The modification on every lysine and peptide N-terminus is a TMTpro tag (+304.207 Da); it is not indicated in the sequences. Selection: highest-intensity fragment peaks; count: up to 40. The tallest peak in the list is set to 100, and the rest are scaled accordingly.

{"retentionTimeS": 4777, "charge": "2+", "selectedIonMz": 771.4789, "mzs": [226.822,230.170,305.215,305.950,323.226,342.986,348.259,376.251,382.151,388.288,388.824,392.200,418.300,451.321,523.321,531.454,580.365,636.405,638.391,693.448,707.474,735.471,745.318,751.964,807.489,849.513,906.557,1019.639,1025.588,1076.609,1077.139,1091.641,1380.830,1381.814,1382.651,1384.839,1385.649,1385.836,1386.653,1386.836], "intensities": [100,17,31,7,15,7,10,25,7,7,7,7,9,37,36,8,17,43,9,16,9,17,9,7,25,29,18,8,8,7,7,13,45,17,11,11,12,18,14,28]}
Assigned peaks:
451.321: y1+
580.365: y2+
693.448: y3+
807.489: y4+
906.557: y5+
1019.639: y6+
376.251: b1+
523.321: b2+
636.405: b3+
735.471: b4+
849.513: b5+
1091.641: b7+
348.259: a1+
707.474: a4+
305.215: whole tag
Proposed peptide: AFLVNIEK 0.99
Theoretical neutral mass: 1540.9474 Da
Bond coverage: 7 of 7
Neutral mass: 1540.943 Da

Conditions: Enzymatic digestion was performed using trypsin. Mass spectrometer used: Orbitrap Fusion Lumos.